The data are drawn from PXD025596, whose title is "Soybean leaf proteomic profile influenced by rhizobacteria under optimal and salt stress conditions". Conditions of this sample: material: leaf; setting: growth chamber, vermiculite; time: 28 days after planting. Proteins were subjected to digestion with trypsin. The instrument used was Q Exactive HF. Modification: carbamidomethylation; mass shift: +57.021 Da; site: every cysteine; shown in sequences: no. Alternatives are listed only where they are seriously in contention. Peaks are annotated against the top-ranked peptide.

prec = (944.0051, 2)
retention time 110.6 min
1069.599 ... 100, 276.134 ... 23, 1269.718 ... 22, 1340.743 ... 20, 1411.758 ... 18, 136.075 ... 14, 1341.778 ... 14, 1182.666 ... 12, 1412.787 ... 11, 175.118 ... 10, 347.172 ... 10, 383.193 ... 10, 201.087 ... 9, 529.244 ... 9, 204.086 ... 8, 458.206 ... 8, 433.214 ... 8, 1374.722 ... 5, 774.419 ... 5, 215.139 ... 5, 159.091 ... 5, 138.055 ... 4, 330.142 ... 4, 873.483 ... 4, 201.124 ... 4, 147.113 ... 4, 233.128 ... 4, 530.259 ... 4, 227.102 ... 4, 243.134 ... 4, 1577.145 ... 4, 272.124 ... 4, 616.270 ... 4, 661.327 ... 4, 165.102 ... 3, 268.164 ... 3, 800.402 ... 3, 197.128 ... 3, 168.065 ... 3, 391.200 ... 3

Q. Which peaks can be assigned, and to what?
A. 175.118 [y1]; 433.214 [y4]; 661.327 [y6]; 774.419 [y7]; 873.483 [y8]; 1069.599 [y10]; 1182.666 [y11]; 1269.718 [y12]; 1340.743 [y13]; 201.087 [b2]; 330.142 [b3-18]; 458.206 [b4-18]; 529.244 [b5-18]; 800.402 [b8-18]; 197.128 [int(PV)]; 201.124 [int(SI)]; 276.134 [int(FQ)]; 347.172 [int(AFQ)]

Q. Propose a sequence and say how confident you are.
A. EAFQAASIPVVLVENSGR, probability 0.99

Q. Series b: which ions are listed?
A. b2.

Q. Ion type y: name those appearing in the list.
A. y1, y4, y6, y7, y8, y10, y11, y12 and y13.

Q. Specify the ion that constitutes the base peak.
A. m/z 1069.599: y10, the last 10 residues (PVVLVENSGR), charge 1+.

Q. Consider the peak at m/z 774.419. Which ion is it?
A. m/z: 774.419 | Ion: y7 | Description: the last 7 residues (LVENSGR), charge 1+